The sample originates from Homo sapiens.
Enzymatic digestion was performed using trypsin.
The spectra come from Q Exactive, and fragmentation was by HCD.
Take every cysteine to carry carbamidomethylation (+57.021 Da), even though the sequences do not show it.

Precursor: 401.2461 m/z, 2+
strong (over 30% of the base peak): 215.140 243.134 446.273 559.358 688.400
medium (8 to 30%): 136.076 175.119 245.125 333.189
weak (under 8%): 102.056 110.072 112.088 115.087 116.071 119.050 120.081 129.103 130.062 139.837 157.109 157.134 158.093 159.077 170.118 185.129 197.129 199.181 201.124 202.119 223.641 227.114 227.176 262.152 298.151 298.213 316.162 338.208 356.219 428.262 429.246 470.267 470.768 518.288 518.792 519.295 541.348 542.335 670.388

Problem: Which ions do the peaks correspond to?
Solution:
175.119 y1
262.152 y2
333.189 y3
446.273 y4
223.641 y4(2+)
559.358 y5
688.400 y6
243.134 b2
356.219 b3
157.109 y1-H2O
158.093 y1-NH3
245.125 y2-NH3
316.162 y3-NH3
428.262 y4-H2O
429.246 y4-NH3
541.348 y5-H2O
542.335 y5-NH3
670.388 y6-H2O
338.208 b3-H2O
215.140 a2
157.134 LA-CO internal
159.077 AS internal
185.129 LA internal
199.181 IL-CO internal
227.176 IL internal
298.213 ILA internal
102.056 E immonium
112.088 R-NH3 immonium

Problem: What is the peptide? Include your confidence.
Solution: IEILASR - high

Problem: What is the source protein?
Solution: Annexin A11 (ANXA11, P50995), residues 296 to 302 (other genes whose proteins hold it: 7).

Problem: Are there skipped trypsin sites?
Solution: Zero missed sites.

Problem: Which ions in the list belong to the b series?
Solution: b2 and b3.

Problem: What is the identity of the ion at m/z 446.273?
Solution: The ion y4 accounts for m/z 446.273: the last 4 residues (LASR), charge 1+.